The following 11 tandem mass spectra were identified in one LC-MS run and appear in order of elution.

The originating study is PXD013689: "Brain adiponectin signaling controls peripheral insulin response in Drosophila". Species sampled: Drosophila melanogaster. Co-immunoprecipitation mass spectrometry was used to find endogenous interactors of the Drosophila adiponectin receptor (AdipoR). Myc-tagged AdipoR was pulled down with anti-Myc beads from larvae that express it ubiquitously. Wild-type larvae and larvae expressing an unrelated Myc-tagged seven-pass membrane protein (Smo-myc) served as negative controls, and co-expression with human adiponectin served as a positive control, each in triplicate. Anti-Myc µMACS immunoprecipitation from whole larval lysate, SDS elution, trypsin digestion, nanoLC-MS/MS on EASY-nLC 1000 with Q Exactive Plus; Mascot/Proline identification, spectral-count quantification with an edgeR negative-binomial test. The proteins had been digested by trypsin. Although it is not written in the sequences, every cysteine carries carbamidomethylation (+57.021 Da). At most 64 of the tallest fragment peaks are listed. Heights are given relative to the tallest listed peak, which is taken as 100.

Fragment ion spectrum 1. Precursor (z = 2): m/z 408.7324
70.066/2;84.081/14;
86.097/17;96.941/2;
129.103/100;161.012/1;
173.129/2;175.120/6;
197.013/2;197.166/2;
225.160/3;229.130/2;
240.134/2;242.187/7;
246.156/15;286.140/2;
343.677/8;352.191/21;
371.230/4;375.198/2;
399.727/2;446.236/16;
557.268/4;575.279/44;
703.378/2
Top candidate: LKEAEAR, probability 0.99
Monoisotopic mass: 815.4501 Da; Matched intensity: 59%
Marked peaks: 175.12 (y1); 246.16 (y2); 375.20 (y3); 446.24 (y4); 575.28 (y5); 703.38 (y6); 352.19 (y6 2+); 242.19 (b2); 371.23 (b3); 229.13 (y2-NH3); 557.27 (y5-H2O); 343.68 (y6-NH3 2+); 225.16 (b2-NH3); 399.73 (parent-H2O 2+); 84.08 (imm. K-NH3); 86.10 (imm. L/I)

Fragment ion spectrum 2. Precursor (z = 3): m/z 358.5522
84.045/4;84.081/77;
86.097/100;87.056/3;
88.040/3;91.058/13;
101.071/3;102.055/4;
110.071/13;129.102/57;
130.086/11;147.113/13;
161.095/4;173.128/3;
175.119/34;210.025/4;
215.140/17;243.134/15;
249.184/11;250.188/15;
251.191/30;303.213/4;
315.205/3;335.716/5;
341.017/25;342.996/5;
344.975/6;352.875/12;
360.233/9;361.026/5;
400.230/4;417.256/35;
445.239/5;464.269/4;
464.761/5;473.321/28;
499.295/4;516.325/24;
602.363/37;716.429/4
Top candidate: KQTSIVNKR, probability 0.99
Monoisotopic mass: 1072.6353 Da; Matched intensity: 49%
Marked peaks: 175.12 (y1); 303.21 (y2); 417.26 (y3); 516.33 (y4); 315.21 (y5 2+); 445.24 (b4); 400.23 (y3-NH3); 499.30 (y4-NH3); 464.27 (y8-H2O 2+); 464.76 (y8-NH3 2+); 352.88 (parent-NH3 3+); 84.05 (imm. Q-NH3); 84.08 (imm. K-NH3); 86.10 (imm. L/I); 87.06 (imm. N); 101.07 (imm. Q)

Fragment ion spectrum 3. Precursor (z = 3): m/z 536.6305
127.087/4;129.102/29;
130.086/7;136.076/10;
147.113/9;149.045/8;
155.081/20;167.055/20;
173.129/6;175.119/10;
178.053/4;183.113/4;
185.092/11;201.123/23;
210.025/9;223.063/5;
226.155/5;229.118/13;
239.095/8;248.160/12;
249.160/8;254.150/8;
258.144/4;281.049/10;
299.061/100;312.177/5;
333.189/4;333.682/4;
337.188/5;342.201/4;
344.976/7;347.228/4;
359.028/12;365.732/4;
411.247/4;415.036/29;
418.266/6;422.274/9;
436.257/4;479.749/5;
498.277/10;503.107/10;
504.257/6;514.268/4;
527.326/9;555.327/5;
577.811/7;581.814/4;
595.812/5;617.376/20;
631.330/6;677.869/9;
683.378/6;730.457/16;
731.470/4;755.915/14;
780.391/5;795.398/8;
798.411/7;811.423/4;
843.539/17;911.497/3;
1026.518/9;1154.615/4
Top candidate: PGVTVKDIDQHAVTK, probability 0.99
Monoisotopic mass: 1606.8679 Da; Matched intensity: 34%
Marked peaks: 147.11 (y1); 248.16 (y2); 347.23 (y3); 418.27 (y4); 555.33 (y5); 683.38 (y6); 798.41 (y7); 911.50 (y8); 1026.52 (y9); 1154.62 (y10); 577.81 (y10 2+); 677.87 (y12 2+); 755.92 (y14 2+); 155.08 (b2); 254.15 (b3); 595.81 (b11 2+); 631.33 (b12 2+); 129.10 (y1-H2O); 130.09 (y1-NH3); 201.12 (y4-NH3 2+); 333.19 (y6-H2O 2+); 333.68 (y6-NH3 2+); 337.19 (b4-H2O); 436.26 (b5-H2O); 127.09 (a2); 226.16 (a3); 258.14 (internal GVT)

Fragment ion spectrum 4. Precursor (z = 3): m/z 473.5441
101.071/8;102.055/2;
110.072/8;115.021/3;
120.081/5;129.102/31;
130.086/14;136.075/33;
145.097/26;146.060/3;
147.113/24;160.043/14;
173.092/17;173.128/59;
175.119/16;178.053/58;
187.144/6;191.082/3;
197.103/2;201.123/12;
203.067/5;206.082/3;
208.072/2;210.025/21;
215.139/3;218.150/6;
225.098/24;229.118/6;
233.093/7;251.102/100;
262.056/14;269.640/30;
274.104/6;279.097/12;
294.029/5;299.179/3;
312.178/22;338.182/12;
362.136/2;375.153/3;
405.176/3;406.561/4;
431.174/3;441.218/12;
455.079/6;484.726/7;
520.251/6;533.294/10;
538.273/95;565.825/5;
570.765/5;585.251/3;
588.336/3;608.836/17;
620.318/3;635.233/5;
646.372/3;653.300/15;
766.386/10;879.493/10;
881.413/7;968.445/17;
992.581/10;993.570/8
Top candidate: DYTASDLDPEHR, probability 0.99
Monoisotopic mass: 1417.6110 Da; Matched intensity: 54%
Marked peaks: 175.12 (y1); 312.18 (y2); 441.22 (y3); 538.27 (y4); 269.64 (y4 2+); 653.30 (y5); 766.39 (y6); 881.41 (y7); 968.45 (y8); 484.73 (y8 2+); 520.25 (y9 2+); 570.77 (y10 2+); 279.10 (b2); 362.14 (b3-H2O); 635.23 (b6-H2O); 251.10 (a2); 145.10 (internal TA-CO); 173.09 (internal TA); 201.12 (internal DL-CO); 203.07 (internal SD); 229.12 (internal DL); 274.10 (internal ASD); 375.15 (internal TASD); 431.17 (internal SDLD); 102.06 (imm. E); 110.07 (imm. H); 136.08 (imm. Y)

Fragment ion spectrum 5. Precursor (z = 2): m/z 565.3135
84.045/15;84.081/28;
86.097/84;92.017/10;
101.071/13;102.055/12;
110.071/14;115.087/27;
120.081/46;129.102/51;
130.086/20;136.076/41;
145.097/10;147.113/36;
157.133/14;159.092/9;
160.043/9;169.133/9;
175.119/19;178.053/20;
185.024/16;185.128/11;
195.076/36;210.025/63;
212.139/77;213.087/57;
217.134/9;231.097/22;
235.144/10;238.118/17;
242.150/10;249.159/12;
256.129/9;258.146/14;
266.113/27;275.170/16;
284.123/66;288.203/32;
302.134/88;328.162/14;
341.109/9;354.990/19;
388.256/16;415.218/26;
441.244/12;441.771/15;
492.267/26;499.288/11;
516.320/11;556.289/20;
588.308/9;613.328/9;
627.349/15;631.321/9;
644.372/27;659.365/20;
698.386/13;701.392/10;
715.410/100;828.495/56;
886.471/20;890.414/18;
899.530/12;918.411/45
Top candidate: [Acetyl]-STALAQQLQK, probability 0.99
Monoisotopic mass: 1128.6139 Da; Matched intensity: 53%
Marked peaks: 147.11 (y1); 275.17 (y2); 388.26 (y3); 644.37 (y5); 715.41 (y6); 828.50 (y7); 899.53 (y8); 231.10 (b2); 302.13 (b3); 415.22 (b4); 129.10 (y1-H2O); 130.09 (y1-NH3); 258.15 (y2-NH3); 499.29 (y4-NH3); 627.35 (y5-NH3); 698.39 (y6-NH3); 213.09 (b2-H2O); 284.12 (b3-H2O); 102.06 (a1); 157.13 (internal AL-CO); 185.13 (internal AL); 242.15 (internal QL); 328.16 (internal AQQ); 441.24 (internal LAQQ); 84.05 (imm. Q-NH3); 84.08 (imm. K-NH3); 86.10 (imm. L/I); 101.07 (imm. Q)

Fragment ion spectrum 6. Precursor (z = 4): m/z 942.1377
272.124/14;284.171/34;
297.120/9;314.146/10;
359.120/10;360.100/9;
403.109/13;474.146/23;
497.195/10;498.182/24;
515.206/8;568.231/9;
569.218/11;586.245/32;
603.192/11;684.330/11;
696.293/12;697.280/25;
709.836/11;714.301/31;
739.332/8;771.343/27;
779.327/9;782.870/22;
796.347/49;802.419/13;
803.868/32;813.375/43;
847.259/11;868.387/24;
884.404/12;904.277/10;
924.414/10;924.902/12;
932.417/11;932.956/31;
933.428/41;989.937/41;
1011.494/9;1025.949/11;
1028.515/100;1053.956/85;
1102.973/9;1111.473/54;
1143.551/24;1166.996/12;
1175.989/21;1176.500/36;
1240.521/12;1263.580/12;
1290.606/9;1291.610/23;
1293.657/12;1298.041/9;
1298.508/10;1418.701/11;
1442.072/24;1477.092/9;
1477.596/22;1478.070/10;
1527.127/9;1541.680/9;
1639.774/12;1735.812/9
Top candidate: AEAENAQVAGDDDEEDGADQEGMQFDPEKEFNHK, probability 0.99
Monoisotopic mass: 3764.5293 Da; Matched intensity: 71%
Marked peaks: 284.17 (y2); 802.42 (y6); 1028.52 (y8); 1143.55 (y9); 1290.61 (y10); 709.84 (y11 2+); 803.87 (y13 2+); 868.39 (y14 2+); 932.42 (y15 2+); 989.94 (y16 2+); 1053.96 (y18 2+); 1111.47 (y19 2+); 1175.99 (y20 2+); 1240.52 (y21 2+); 1298.04 (y22 2+); 1477.09 (y26 2+); 272.12 (b3); 515.21 (b5); 586.25 (b6); 714.30 (b7); 813.38 (b8); 884.40 (b9); 1011.49 (y8-NH3); 1102.97 (y19-NH3 2+); 1167.00 (y20-H2O 2+); 497.20 (b5-H2O); 498.18 (b5-NH3); 568.23 (b6-H2O); 569.22 (b6-NH3); 696.29 (b7-H2O); 697.28 (b7-NH3); 796.35 (b8-NH3); 924.41 (b10-NH3); 314.15 (internal NAQ); 359.12 (internal AGDD); 360.10 (internal DDE); 403.11 (internal GDDD); 1176.50 (y20 2+ 13C); 1477.60 (y26 2+ 13C)

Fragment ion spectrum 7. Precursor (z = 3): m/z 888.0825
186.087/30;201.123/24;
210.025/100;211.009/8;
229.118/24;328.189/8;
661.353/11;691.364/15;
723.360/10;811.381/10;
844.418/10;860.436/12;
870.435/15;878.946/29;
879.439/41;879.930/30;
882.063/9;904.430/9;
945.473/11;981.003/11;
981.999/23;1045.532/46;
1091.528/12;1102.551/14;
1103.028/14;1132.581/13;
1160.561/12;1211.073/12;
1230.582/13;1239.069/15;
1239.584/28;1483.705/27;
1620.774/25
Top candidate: NAGTDNEAAVVHGSFTWVDEKTGEK, probability 0.90
Monoisotopic mass: 2661.2307 Da; Matched intensity: 34%
Marked peaks: 691.36 (y6); 1091.53 (y9); 1483.71 (y13); 1620.77 (y14); 860.44 (y15 2+); 945.47 (y17 2+); 981.00 (y18 2+); 1045.53 (y19 2+); 1102.55 (y20 2+); 1239.07 (y23 2+); 186.09 (b2); 1230.58 (y23-NH3 2+)

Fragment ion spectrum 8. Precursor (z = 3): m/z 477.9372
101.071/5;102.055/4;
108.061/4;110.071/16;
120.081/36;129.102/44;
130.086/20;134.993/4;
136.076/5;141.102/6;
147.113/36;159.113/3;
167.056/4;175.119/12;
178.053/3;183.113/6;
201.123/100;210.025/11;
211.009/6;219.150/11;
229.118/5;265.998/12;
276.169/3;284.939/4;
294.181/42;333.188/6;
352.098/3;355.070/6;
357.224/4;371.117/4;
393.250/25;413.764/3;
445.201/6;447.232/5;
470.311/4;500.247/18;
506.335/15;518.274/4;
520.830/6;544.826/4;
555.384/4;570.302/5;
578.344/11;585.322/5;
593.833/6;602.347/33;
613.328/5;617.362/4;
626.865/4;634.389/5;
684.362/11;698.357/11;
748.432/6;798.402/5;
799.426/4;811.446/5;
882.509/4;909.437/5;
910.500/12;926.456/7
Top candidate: DLDRIANQIVFK, probability 0.99
Monoisotopic mass: 1430.7882 Da; Matched intensity: 66%
Marked peaks: 147.11 (y1); 294.18 (y2); 393.25 (y3); 506.34 (y4); 634.39 (y5); 748.43 (y6); 544.83 (y9 2+); 602.35 (y10 2+); 229.12 (b2); 500.25 (b4); 613.33 (b5); 684.36 (b6); 798.40 (b7); 926.46 (b8); 129.10 (y1-H2O); 130.09 (y1-NH3); 276.17 (y2-H2O); 617.36 (y5-NH3); 593.83 (y10-NH3 2+); 909.44 (b8-NH3); 201.12 (a2); 101.07 (imm. Q); 120.08 (imm. F)

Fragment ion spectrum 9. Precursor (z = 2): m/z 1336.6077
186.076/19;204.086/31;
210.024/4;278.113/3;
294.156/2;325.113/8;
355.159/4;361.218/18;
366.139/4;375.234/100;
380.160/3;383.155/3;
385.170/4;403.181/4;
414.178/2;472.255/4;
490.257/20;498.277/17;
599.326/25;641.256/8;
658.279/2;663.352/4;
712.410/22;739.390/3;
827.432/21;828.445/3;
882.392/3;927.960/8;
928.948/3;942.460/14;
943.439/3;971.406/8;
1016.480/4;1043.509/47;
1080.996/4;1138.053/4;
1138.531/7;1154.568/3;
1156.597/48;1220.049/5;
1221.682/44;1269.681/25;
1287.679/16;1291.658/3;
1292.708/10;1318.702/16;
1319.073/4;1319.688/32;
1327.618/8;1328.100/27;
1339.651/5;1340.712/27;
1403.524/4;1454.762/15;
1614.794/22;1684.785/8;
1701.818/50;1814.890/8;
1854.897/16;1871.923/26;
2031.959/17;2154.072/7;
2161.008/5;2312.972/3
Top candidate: FSYNECGLSCNALLTDDITHSVR, probability 0.99
Monoisotopic mass: 2671.2007 Da; Matched intensity: 56%
Marked peaks: 361.22 (y3); 498.28 (y4); 599.33 (y5); 712.41 (y6); 827.43 (y7); 942.46 (y8); 1043.51 (y9); 1156.60 (y10); 1269.68 (y11); 1340.71 (y12); 1454.76 (y13); 1614.79 (y14); 1701.82 (y15); 1814.89 (y16); 1871.92 (y17); 2031.96 (y18); 1016.48 (y18 2+); 2161.01 (y19); 1081.00 (y19 2+); 641.26 (b5); 971.41 (b8); 1403.52 (b12); 1684.79 (y15-NH3); 1854.90 (y17-NH3); 927.96 (y17-NH3 2+); 380.16 (b3-H2O); 1327.62 (parent-H2O 2+); 1328.10 (parent-NH3 2+); 278.11 (internal YN)

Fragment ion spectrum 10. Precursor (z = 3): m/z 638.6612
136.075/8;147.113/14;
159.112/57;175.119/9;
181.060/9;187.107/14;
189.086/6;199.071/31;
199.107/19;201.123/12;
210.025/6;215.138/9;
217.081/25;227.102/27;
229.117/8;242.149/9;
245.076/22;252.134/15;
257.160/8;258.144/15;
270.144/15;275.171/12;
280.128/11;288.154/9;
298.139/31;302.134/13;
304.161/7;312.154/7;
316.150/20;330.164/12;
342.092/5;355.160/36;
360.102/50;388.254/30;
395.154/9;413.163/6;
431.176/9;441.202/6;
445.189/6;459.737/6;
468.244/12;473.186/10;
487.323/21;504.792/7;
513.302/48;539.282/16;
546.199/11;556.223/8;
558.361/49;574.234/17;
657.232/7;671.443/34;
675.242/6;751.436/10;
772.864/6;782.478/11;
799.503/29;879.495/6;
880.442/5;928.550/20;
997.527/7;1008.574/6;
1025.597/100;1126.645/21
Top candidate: [Acetyl]-SSVDEDLTPEQIAVLQK, probability 0.99
Monoisotopic mass: 1912.9630 Da; Matched intensity: 84%
Marked peaks: 147.11 (y1); 275.17 (y2); 388.25 (y3); 487.32 (y4); 558.36 (y5); 671.44 (y6); 799.50 (y7); 928.55 (y8); 1025.60 (y9); 513.30 (y9 2+); 1126.65 (y10); 217.08 (b2); 316.15 (b3); 431.18 (b4); 675.24 (b6); 257.16 (y2-H2O); 258.14 (y2-NH3); 782.48 (y7-NH3); 1008.57 (y9-NH3); 504.79 (y9-NH3 2+); 199.07 (b2-H2O); 298.14 (b3-H2O); 413.16 (b4-H2O); 657.23 (b6-H2O); 189.09 (a2); 288.15 (a3); 159.11 (internal SV-CO); 187.11 (internal SV); 199.11 (internal TP); 201.12 (internal DL-CO); 215.14 (internal LT); 227.10 (internal PE); 229.12 (internal DL); 242.15 (internal QI); 245.08 (internal DE); 302.13 (internal SVD); 312.15 (internal DLT-H2O); 330.16 (internal DLT); 342.09 (internal DED-H2O); 355.16 (internal PEQ); 360.10 (internal DED); 468.24 (internal PEQI); 473.19 (internal DEDL); 539.28 (internal PEQIA)

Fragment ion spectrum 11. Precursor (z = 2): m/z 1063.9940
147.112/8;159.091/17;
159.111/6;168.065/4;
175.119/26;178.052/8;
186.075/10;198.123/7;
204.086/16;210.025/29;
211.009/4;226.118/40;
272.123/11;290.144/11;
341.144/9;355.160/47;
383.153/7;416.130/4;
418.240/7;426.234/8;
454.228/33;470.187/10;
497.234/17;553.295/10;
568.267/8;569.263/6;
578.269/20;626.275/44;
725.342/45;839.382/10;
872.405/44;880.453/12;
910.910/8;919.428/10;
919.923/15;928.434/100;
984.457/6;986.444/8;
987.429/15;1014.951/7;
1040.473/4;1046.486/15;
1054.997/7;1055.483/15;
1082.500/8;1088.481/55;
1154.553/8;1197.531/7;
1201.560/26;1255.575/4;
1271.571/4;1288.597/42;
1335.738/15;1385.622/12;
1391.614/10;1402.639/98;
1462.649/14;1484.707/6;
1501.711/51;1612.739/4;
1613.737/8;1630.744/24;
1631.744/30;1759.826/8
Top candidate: VGDPQEVNSITDFFCKDR, probability 0.99
Monoisotopic mass: 2125.9739 Da; Matched intensity: 77%
Marked peaks: 175.12 (y1); 290.14 (y2); 418.24 (y3); 578.27 (y4); 872.41 (y6); 987.43 (y7); 1088.48 (y8); 1201.56 (y9); 1288.60 (y10); 1501.71 (y12); 1630.74 (y13); 928.43 (y15 2+); 272.12 (b3); 497.23 (b5); 626.28 (b6); 725.34 (b7); 839.38 (b8); 1255.58 (b12); 1402.64 (b13); 919.43 (b16 2+); 1271.57 (y10-NH3); 1612.74 (y13-H2O); 1613.74 (y13-NH3); 919.92 (y15-NH3 2+); 1385.62 (b13-NH3); 910.91 (b16-NH3 2+); 1055.48 (parent-NH3 2+); 198.12 (internal PQ-CO); 226.12 (internal PQ); 341.14 (internal DPQ); 355.16 (internal PQE); 454.23 (internal PQEV); 470.19 (internal DPQE); 568.27 (internal PQEVN); 1631.74 (y13 13C)